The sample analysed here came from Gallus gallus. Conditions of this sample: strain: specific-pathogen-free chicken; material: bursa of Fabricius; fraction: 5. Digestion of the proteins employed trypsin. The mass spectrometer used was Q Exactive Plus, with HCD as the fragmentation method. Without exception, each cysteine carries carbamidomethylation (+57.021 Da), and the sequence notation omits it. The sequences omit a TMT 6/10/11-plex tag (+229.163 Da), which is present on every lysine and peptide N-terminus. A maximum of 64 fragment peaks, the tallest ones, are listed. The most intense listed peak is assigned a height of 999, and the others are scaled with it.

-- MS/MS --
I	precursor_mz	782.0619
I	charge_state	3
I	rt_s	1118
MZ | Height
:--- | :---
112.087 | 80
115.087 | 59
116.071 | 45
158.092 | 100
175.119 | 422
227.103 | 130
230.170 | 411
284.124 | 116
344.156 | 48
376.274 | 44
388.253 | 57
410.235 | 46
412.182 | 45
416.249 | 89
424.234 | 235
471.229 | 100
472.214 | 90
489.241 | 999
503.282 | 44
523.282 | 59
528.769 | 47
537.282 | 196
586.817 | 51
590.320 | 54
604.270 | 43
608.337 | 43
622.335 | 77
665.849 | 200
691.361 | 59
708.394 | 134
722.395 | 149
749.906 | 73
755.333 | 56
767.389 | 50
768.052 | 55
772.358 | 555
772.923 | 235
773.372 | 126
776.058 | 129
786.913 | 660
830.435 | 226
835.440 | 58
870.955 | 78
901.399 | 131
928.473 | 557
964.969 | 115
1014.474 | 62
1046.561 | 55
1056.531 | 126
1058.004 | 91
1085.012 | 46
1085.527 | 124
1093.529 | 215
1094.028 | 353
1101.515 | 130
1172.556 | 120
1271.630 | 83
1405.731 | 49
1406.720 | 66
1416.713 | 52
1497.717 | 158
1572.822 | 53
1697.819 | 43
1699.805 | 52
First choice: WSSTRPEVASIEPADQGER
Certainty: high, 99%
PTMs: only the fixed ones
Formula: C97[13C]4H159N28[15N]O35
Theoretical neutral mass: 2343.1658 Da
Precursor error: -0.8 ppm
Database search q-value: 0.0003
Source protein: Nucleoporin 210 (NUP210, A0A8V1A6M1)
Species: Gallus gallus
Residues whose order the peaks leave open: S3-T4, P6-E7, Q16-E18
Ion assignments:
112.087: imm R-NH3
158.092: y1-NH3
175.119: y1
227.103: int(PE)
230.170: tag ion
284.124: int(PAD)
344.156: y3-NH3
388.253: a1
412.182: int(PADQ)
416.249: b1
424.234: b5++
471.229: y4-H2O
472.214: y4-NH3
489.241: y4
503.282: b2
528.769: b7-NH3++
537.282: b7++
586.817: b8++
604.270: y5
622.335: b9++
665.849: b10++
691.361: b4
722.395: b11++
755.333: y7-NH3
772.358: y7
776.058: prec-H2O+++
786.913: b12++
830.435: b5-NH3
835.440: b13++
870.955: b14++
901.399: y8
928.473: b15++
964.969: y18++
1056.531: b7-NH3
1085.527: b18++
1101.515: y10
1172.556: y11
1271.630: y12
1497.717: y14
1572.822: b12